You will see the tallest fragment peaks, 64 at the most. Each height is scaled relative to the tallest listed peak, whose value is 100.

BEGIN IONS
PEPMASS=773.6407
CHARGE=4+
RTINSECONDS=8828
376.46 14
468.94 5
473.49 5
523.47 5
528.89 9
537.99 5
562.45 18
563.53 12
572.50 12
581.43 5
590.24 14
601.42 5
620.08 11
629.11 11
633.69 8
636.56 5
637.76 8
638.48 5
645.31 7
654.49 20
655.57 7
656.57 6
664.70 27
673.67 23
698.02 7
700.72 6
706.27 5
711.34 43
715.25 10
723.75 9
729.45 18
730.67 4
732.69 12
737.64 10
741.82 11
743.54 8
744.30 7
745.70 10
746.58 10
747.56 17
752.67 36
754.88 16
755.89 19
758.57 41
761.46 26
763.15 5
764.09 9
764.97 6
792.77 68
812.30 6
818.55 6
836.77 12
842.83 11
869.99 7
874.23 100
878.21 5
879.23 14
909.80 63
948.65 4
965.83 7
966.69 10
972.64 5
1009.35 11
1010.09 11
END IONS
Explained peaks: 376.46 [y1 +K[TMT6plex]], 523.47 [y2 +F], 654.49 [y8 2+], 711.34 [y9 2+ +I], 792.77 [y10 2+ +Y], 874.23 [y11 2+ +Y], 909.80 [y12 2+ +A], 637.76 [b10 2+], 836.77 [b13 2+ +AYY], 673.67 [b11 2+ or y14 3+], 754.88 [b12 2+ or y16 3+]
Candidate peptides:
1. EAGSQK[TMT6plex]DESLAYYIENQFHEFK[TMT6plex]: 0.99
Modified residues: a TMT 6/10/11-plex tag on K6 and a TMT 6/10/11-plex tag on K22
Calculated mass: 3090.5340 Da
Mass error: -0.1 ppm
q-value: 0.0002
Stretches of unproven order: E1-L10, E15-E20

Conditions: Sampled organism(s): Mus musculus. The sample: strain: C2C12; material: myoblast cells; treatment: APEX-galectin-1 proximity labeling; extract: streptavidin enrichment of biotinylated proteins. The digesting enzyme was trypsin. Acquisition: CID on Orbitrap Fusion. Fragment tolerance: 0.5 m/z.